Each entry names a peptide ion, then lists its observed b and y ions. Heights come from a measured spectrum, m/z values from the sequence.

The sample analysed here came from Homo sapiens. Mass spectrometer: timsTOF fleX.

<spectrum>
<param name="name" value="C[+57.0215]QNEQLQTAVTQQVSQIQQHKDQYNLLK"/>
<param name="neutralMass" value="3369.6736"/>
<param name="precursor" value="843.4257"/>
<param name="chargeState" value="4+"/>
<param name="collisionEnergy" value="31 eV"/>
<peaks>
<ion mz="289.096" int="94" assignment="b2"/>
<ion mz="373.281" int="60" assignment="y3"/>
<ion mz="532.182" int="29" assignment="b4"/>
<ion mz="660.241" int="76" assignment="b5"/>
<ion mz="773.325" int="86" assignment="b6"/>
<ion mz="778.446" int="52" assignment="y6"/>
<ion mz="871.963" int="100" assignment="y14++"/>
<ion mz="901.383" int="64" assignment="b7"/>
<ion mz="921.497" int="93" assignment="y15++"/>
<ion mz="985.526" int="49" assignment="y16++"/>
<ion mz="1100.079" int="84" assignment="y18++"/>
<ion mz="1149.614" int="65" assignment="y19++"/>
<ion mz="1172.536" int="54" assignment="b10"/>
<ion mz="1185.132" int="75" assignment="y20++"/>
<ion mz="1235.656" int="65" assignment="y21++"/>
<ion mz="1273.584" int="28" assignment="b11"/>
</peaks>
</spectrum>

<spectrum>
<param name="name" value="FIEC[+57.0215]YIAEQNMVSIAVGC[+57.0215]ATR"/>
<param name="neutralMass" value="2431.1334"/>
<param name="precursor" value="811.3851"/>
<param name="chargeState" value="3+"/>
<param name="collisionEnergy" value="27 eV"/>
<peaks>
<ion mz="276.167" int="100" assignment="y2"/>
<ion mz="347.204" int="43" assignment="y3"/>
<ion mz="390.202" int="31" assignment="b3"/>
<ion mz="467.742" int="46" assignment="y9++"/>
<ion mz="507.234" int="48" assignment="y4"/>
<ion mz="564.256" int="44" assignment="y5"/>
<ion mz="663.324" int="51" assignment="y6"/>
<ion mz="713.296" int="34" assignment="b5"/>
<ion mz="734.361" int="73" assignment="y7"/>
<ion mz="803.887" int="29" assignment="y15++"/>
<ion mz="826.380" int="67" assignment="b6"/>
<ion mz="847.445" int="16" assignment="y8"/>
<ion mz="897.417" int="14" assignment="b7"/>
<ion mz="934.477" int="35" assignment="y9"/>
<ion mz="1033.546" int="44" assignment="y10"/>
</peaks>
</spectrum>

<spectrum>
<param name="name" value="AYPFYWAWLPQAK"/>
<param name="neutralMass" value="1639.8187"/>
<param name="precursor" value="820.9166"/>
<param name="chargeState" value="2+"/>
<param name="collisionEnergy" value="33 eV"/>
<peaks>
<ion mz="443.261" int="94" assignment="y4"/>
<ion mz="642.292" int="52" assignment="b5"/>
<ion mz="742.425" int="71" assignment="y6"/>
<ion mz="813.462" int="87" assignment="y7"/>
<ion mz="828.372" int="19" assignment="b6"/>
<ion mz="899.409" int="100" assignment="b7"/>
<ion mz="999.541" int="55" assignment="y8"/>
<ion mz="1162.604" int="77" assignment="y9"/>
</peaks>
</spectrum>

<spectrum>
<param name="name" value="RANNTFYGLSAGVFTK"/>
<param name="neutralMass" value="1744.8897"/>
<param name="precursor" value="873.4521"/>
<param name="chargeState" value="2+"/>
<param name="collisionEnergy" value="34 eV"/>
<peaks>
<ion mz="395.229" int="96" assignment="y3"/>
<ion mz="551.319" int="100" assignment="y5"/>
<ion mz="704.347" int="91" assignment="b6"/>
<ion mz="709.388" int="70" assignment="y7"/>
<ion mz="1037.516" int="86" assignment="b9"/>
<ion mz="1124.548" int="59" assignment="b10"/>
<ion mz="1252.607" int="45" assignment="b12"/>
</peaks>
</spectrum>